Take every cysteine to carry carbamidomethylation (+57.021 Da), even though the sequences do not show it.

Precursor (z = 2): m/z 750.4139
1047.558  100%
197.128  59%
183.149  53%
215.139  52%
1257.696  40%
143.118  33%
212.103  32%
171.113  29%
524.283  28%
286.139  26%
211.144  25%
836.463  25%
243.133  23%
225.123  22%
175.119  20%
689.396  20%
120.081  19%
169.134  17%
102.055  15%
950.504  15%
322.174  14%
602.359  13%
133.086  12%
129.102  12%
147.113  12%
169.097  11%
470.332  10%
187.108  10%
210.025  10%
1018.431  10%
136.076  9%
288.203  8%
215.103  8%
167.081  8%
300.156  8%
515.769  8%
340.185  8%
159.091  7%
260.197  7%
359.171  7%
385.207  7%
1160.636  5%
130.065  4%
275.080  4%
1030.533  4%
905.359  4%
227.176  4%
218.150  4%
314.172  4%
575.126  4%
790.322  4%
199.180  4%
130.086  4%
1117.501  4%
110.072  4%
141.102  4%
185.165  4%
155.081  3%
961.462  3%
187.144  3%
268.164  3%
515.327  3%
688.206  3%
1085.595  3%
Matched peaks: 102.06 -> a1; 120.08 -> imm. F; 175.12 -> y1; 183.15 -> int(LP-28); 211.14 -> int(LP); 212.10 -> int(PN); 215.14 -> a2; 225.12 -> b2-18; 243.13 -> b2; 288.20 -> y2; 322.17 -> b3-18; 340.19 -> b3; 359.17 -> int(PNF); 515.33 -> y4; 515.77 -> y9-17^2+; 524.28 -> y9^2+; 602.36 -> y5; 689.40 -> y6; 836.46 -> y7; 950.50 -> y8; 1030.53 -> y9-17; 1047.56 -> y9; 1160.64 -> y10; 1257.70 -> y11
Likeliest peptide: (+42.01)-SLPLPNFSSLNLR
Confidence in the match: almost certain
Mass error: -0.8 ppm; Cleavages seen: 10 of 12; Protein match: Vimentin (VIM, P08670); Taxon: Homo sapiens; Precursor neutral mass: 1498.813 Da

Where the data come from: Species of origin: Homo sapiens. The sample: material: primary macrophages; treatment: influenza A virus infection (H3N2 Udorn); time: 6 h; extract: phosphopeptide enrichment (iron affinity); method: Q Exactive positive DDA top10 HCD, 110 min gradient. Peptides were fragmented with HCD.